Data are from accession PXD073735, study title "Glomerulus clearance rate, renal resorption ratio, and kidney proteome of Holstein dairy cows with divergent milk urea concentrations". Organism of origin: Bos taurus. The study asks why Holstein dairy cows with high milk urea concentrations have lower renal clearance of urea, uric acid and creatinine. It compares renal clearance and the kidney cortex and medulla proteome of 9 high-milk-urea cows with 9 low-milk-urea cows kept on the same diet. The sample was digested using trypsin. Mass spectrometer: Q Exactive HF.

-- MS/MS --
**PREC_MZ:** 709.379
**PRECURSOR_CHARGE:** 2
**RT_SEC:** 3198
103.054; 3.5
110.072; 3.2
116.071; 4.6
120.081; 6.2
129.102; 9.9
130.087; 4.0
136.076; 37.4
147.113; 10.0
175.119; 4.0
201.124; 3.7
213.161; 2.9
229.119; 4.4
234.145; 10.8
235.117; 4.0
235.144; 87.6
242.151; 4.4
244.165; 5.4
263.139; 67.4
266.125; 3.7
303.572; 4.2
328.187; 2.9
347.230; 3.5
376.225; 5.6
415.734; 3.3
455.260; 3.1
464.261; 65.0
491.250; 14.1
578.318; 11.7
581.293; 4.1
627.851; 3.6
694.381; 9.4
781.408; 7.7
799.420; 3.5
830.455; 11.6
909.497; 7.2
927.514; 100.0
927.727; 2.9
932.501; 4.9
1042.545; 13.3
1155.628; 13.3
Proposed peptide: YVLDPPKEELSK
Match confidence: 0.99
Other contenders: none close
Molecular formula: C65H104N14O21
Bonds covered: 8 of 11
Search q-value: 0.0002
Cleavage: one end was not made by the enzyme
Residues whose order the peaks leave open: P6-E9
Annotation:
m/z 129.102: y1-H2O
m/z 130.087: y1-NH3
m/z 136.076: imm. Y
m/z 147.113: y1
m/z 201.124: internal LS
m/z 213.161: internal VL
m/z 229.119: internal LD
m/z 234.145: y2
m/z 235.144: a2
m/z 263.139: b2
m/z 328.187: internal VLD
m/z 347.230: y3
m/z 376.225: b3
m/z 415.734: y7++
m/z 455.260: y8-H2O++
m/z 464.261: y8++
m/z 491.250: b4
m/z 578.318: y10++
m/z 581.293: internal PPKEE
m/z 627.851: y11++
m/z 694.381: internal PPKEEL
m/z 830.455: y7
m/z 909.497: y8-H2O
m/z 927.514: y8
m/z 1042.545: y9
m/z 1155.628: y10